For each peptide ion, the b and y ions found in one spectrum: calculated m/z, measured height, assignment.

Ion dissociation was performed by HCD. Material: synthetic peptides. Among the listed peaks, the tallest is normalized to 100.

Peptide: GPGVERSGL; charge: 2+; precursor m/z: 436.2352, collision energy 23
m/z=132.10, I=4 [y1]; m/z=155.08, I=27 [b2]; m/z=189.12, I=3 [y2];
m/z=212.10, I=14 [b3]; m/z=276.16, I=2 [y3]; m/z=311.17, I=20 [b4];
m/z=359.20, I=2 [y7^2]; m/z=370.69, I=4 [b8^2]; m/z=407.72, I=54 [y8^2];
m/z=432.26, I=11 [y4]; m/z=440.21, I=3 [b5]; m/z=561.30, I=86 [y5];
m/z=596.32, I=4 [b6]; m/z=660.37, I=16 [y6]; m/z=683.35, I=3 [b7];
m/z=717.39, I=100 [y7]; m/z=740.37, I=4 [b8]

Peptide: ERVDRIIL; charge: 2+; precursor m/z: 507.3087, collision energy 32
m/z=132.10, I=16 [y1]; m/z=245.19, I=15 [y2]; m/z=286.15, I=9 [b2];
m/z=328.68, I=42 [b5^2]; m/z=385.22, I=18 [b3]; m/z=441.76, I=46 [b7^2];
m/z=442.79, I=100 [y7^2]; m/z=500.25, I=22 [b4]; m/z=514.37, I=21 [y4];
m/z=728.47, I=28 [y6]

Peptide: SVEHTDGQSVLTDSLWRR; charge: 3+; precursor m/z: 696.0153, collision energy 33
m/z=175.12, I=18 [y1]; m/z=187.11, I=19 [b2]; m/z=316.15, I=2 [b3];
m/z=359.21, I=33 [y5^2]; m/z=416.72, I=1 [y6^2]; m/z=453.21, I=11 [b4];
m/z=467.25, I=3 [y7^2]; m/z=523.79, I=3 [y8^2]; m/z=554.26, I=7 [b5];
m/z=616.84, I=5 [y10^2]; m/z=669.28, I=2 [b6]; m/z=709.38, I=61 [y12^2];
m/z=717.42, I=14 [y5]; m/z=766.89, I=39 [y13^2]; m/z=817.42, I=100 [y14^2];
m/z=854.36, I=2 [b8]; m/z=885.95, I=32 [y15^2]; m/z=933.49, I=5 [y7];
m/z=950.47, I=26 [y16^2]; m/z=1369.62, I=2 [b13]

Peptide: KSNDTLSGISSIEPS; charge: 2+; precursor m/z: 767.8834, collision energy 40
m/z=106.05, I=8 [y1]; m/z=203.10, I=100 [y2]; m/z=216.13, I=1 [b2];
m/z=330.18, I=2 [b3]; m/z=445.20, I=5 [b4]; m/z=546.25, I=3 [b5];
m/z=659.34, I=6 [b6]; m/z=746.37, I=3 [b7]; m/z=803.39, I=16 [b8];
m/z=916.47, I=5 [b9]; m/z=1003.51, I=2 [b10]; m/z=1090.54, I=2 [b11];
m/z=1332.66, I=1 [b13]

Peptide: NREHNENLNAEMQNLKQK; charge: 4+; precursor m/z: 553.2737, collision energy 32
m/z=147.11, I=30 [y1]; m/z=269.13, I=16 [b4^2]; m/z=275.17, I=18 [y2];
m/z=326.15, I=52 [b5^2]; m/z=379.73, I=5 [y6^2]; m/z=390.67, I=47 [b6^2];
m/z=400.19, I=11 [b3]; m/z=403.27, I=14 [y3]; m/z=445.25, I=23 [y7^2];
m/z=447.69, I=100 [b7^2]; m/z=504.24, I=58 [b8^2]; m/z=509.77, I=9 [y8^2];
m/z=516.35, I=14 [y4]; m/z=537.25, I=47 [b4]; m/z=545.29, I=20 [y9^2];
m/z=561.26, I=82 [b9^2]; m/z=596.78, I=97 [b10^2]; m/z=602.31, I=32 [y10^2];
m/z=630.39, I=30 [y5]; m/z=651.30, I=10 [b5]; m/z=658.85, I=18 [y11^2];
m/z=661.30, I=90 [b11^2]; m/z=715.87, I=23 [y12^2]; m/z=726.82, I=12 [b12^2];
m/z=758.45, I=27 [y6]; m/z=790.85, I=7 [b13^2]; m/z=837.42, I=5 [y14^2];
m/z=847.87, I=7 [b14^2]; m/z=889.49, I=26 [y7]; m/z=894.38, I=14 [b7];
m/z=904.41, I=12 [b15^2]; m/z=1007.47, I=9 [b8]; m/z=1089.57, I=5 [y9];
m/z=1121.51, I=5 [b9]; m/z=1203.61, I=4 [y10]

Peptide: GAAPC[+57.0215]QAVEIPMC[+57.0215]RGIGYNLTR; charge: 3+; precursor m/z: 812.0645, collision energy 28
m/z=129.07, I=12 [b2]; m/z=175.12, I=7 [y1]; m/z=200.10, I=10 [b3];
m/z=457.19, I=26 [b5]; m/z=585.24, I=2 [b6]; m/z=656.28, I=2 [b7];
m/z=670.83, I=2 [y11^2]; m/z=719.36, I=86 [y12^2]; m/z=723.38, I=5 [y6];
m/z=755.35, I=5 [b8]; m/z=775.90, I=45 [y13^2]; m/z=840.42, I=79 [y14^2];
m/z=889.96, I=81 [y15^2]; m/z=893.48, I=5 [y8]; m/z=925.47, I=100 [y16^2];
m/z=989.50, I=100 [y17^2]; m/z=997.48, I=5 [b10]; m/z=1069.52, I=48 [y18^2];
m/z=1118.05, I=88 [y19^2]; m/z=1153.56, I=7 [y20^2]

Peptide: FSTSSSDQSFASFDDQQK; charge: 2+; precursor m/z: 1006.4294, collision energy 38
m/z=147.11, I=18 [y1]; m/z=235.11, I=59 [b2]; m/z=275.17, I=33 [y2];
m/z=403.23, I=27 [y3]; m/z=518.26, I=72 [y4]; m/z=633.28, I=72 [y5];
m/z=780.35, I=50 [y6]; m/z=867.38, I=100 [y7]; m/z=938.42, I=86 [y8];
m/z=1085.49, I=45 [y9]; m/z=1172.52, I=40 [y10]; m/z=1300.58, I=6 [y11];
m/z=1415.61, I=6 [y12]

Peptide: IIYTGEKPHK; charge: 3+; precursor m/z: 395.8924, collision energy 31
m/z=147.11, I=20 [y1]; m/z=227.18, I=19 [b2]; m/z=284.17, I=9 [y2];
m/z=348.20, I=9 [y6^2]; m/z=381.22, I=69 [y3]; m/z=398.72, I=43 [y7^2];
m/z=480.25, I=67 [y8^2]; m/z=509.32, I=18 [y4]; m/z=536.79, I=27 [y9^2];
m/z=638.36, I=3 [y5]; m/z=695.38, I=85 [y6]; m/z=796.43, I=100 [y7];
m/z=959.49, I=21 [y8]

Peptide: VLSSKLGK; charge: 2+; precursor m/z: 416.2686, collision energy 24
m/z=147.11, I=3 [y1]; m/z=204.13, I=1 [y2]; m/z=213.16, I=25 [b2];
m/z=310.19, I=5 [y6^2]; m/z=317.22, I=3 [y3]; m/z=366.73, I=12 [y7^2];
m/z=532.35, I=6 [y5]; m/z=619.38, I=100 [y6]; m/z=732.46, I=19 [y7]

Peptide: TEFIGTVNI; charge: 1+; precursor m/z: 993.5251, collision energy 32
m/z=231.10, I=71 [b2]; m/z=246.14, I=25 [y2]; m/z=345.21, I=6 [y3];
m/z=378.17, I=100 [b3]; m/z=491.25, I=16 [b4]; m/z=503.28, I=3 [y5];
m/z=548.27, I=6 [b5]; m/z=616.37, I=5 [y6]; m/z=649.32, I=6 [b6];
m/z=748.39, I=2 [b7]; m/z=763.43, I=2 [y7]